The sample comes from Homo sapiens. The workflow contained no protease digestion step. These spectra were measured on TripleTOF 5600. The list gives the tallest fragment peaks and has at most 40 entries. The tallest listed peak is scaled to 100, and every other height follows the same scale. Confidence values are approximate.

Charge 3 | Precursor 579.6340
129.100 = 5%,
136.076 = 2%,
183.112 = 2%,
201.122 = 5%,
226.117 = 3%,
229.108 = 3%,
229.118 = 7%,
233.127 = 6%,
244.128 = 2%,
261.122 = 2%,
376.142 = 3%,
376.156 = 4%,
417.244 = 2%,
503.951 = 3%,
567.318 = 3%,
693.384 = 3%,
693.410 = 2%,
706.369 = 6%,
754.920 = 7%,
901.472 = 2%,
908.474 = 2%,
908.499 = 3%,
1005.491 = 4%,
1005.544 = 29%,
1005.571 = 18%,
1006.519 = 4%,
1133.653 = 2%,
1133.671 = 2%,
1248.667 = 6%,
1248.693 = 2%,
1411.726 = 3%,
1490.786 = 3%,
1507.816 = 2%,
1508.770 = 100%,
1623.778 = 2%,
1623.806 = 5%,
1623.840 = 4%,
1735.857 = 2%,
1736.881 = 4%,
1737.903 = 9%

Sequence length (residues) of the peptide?
14 amino acid residues.

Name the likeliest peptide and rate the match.
IDPYDKPNTIYIER (secure)

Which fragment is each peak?
y12 (1508.77), y8 (1005.54), precursor 13C (1737.90), b2 (229.12), y10 (1248.67), y11²⁺ (706.37), internal PY-CO (233.13), a2 (201.12), y13 (1623.81), precursor (1736.88), internal DPY (376.16), y12-H2O (1490.79), y5 (693.38), y9²⁺ (567.32), y11 (1411.73), y3 (417.24), internal DK (244.13), Y immonium (136.08), internal PY (261.12), y9 (1133.65), y7 (908.47)

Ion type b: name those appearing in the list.
b2.

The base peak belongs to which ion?
Identity of m/z 1508.770: y12 - the last 12 residues (PYDKPNTIYIER), charge 1+.

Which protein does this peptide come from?
Sortilin-related receptor (SORL1, Q92673), residues 255 to 268.